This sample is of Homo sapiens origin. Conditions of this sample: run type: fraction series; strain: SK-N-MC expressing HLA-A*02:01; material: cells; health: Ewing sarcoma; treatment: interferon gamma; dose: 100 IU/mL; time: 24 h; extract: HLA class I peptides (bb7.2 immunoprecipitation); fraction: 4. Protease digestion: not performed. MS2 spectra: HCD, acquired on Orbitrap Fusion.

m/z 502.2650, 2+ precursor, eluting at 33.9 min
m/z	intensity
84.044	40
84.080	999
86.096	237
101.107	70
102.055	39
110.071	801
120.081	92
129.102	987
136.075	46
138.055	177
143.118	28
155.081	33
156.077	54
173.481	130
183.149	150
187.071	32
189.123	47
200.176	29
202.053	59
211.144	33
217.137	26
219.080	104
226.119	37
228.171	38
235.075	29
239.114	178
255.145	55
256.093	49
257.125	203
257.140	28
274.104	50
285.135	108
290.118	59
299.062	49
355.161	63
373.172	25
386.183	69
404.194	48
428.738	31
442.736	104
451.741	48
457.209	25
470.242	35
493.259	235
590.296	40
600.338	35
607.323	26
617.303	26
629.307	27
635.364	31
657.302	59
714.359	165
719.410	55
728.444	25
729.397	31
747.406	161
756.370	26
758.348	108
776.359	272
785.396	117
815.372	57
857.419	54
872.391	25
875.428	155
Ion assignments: 257.125 -> y2; 404.194 -> y3; 590.296 -> y5; 776.359 -> y7; 875.428 -> y8; 228.171 -> b2; 600.338 -> b6; 747.406 -> b7; 442.736 -> b8^2; 102.055 -> y1-H2O; 239.114 -> y2-H2O; 386.183 -> y3-H2O; 758.348 -> y7-H2O; 857.419 -> y8-H2O; 211.144 -> b2-NH3; 729.397 -> b7-H2O; 101.107 -> a1; 200.176 -> a2; 719.410 -> a7; 493.259 -> p-H2O^2; 256.093 -> internal GES-H2O; 274.104 -> internal GES; 373.172 -> internal VGES; 84.044 -> imm E-H2O; 84.080 -> imm K-NH3; 110.071 -> imm H; 120.081 -> imm F
Plausible peptides:
1) KVGESVFHT, confident, 99%
Modified residues: none; Calculated mass: 1002.5134 Da; Error: +2.0 ppm; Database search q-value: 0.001; Protein match: NADH dehydrogenase [ubiquinone] 1 alpha subcomplex subunit 13 (NDUFA13, Q9P0J0); Taxon: Homo sapiens; Residues the ladder does not order: G3-E4, S5-V6
Looks chimeric with: AM[+15.9949]APAAGYHV, 2+, precursor 502.24. Ions: 219.080 -> b2; 255.145 -> y2; 290.118 -> b3; 617.303 -> y6; 714.359 -> y7; 785.396 -> y8